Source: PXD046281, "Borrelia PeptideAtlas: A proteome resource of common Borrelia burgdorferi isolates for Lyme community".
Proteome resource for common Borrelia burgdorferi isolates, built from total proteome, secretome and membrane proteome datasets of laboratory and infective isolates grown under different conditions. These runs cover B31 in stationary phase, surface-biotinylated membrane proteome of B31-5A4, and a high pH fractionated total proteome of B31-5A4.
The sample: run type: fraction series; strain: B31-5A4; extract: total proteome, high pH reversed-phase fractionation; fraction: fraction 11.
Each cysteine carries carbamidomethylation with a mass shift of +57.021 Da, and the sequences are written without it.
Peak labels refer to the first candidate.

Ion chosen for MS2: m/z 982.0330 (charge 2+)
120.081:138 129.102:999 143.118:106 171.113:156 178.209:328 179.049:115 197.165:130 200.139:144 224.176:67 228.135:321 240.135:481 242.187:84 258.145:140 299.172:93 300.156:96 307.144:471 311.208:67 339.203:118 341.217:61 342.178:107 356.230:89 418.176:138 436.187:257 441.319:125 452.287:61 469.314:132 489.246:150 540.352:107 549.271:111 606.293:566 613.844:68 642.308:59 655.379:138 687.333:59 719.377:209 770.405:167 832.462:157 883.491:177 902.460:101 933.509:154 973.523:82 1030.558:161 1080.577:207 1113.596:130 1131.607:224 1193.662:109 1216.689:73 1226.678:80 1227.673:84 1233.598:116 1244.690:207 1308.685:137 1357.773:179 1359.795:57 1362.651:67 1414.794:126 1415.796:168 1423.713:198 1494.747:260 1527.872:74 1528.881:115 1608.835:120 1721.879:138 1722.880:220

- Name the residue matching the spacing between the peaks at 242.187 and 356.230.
  A residue mass of 114.043, that of asparagine (N), matches the observed gap of 114.043.

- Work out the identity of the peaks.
  y1 +C at 179.049; y2 +K at 307.144; y3 +E at 436.187; y4 +I at 549.271; y5 +G at 606.293; y6 +I at 719.377; y7 +L at 832.462; y8 +T at 933.509; y9 +F at 1080.577; y10 +I at 1193.662; y11 +D at 1308.685; y12 +D at 1423.713; y13 +A at 1494.747; y15 +NL at 1721.879; b2 +KI at 242.187; b3 +N at 356.230; b4 +L at 469.314; b5 +A at 540.352; b6 +D at 655.379; b7 +D at 770.405; b8 +I at 883.491; b9 +F at 1030.558; b10 +T at 1131.607; b11 +L at 1244.690; b12 +I at 1357.773; b13 +G at 1414.794; b14 +I at 1527.872; y3-H2O at 418.176; b2-H2O at 224.176; b3-NH3 at 339.203; b4-NH3 at 452.287; b10-H2O at 1113.596; b11-H2O at 1226.678; b11-NH3 at 1227.673; b11-H2O^2+ at 613.844; a4 at 441.319; a11 at 1216.689; p-NH3^2+ at 973.523; internal IG-CO at 143.118; internal IG at 171.113; internal IN-CO at 200.139; internal IN at 228.135; internal EK-H2O at 240.135; internal EK at 258.145; internal NLA at 299.172; internal LAD at 300.156; internal INL at 341.217; imm F at 120.081; b13 M+1 at 1415.796; b14 M+1 at 1528.881; y15 M+1 at 1722.880

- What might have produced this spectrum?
  KINLADDIFTLIGIEKC [secure]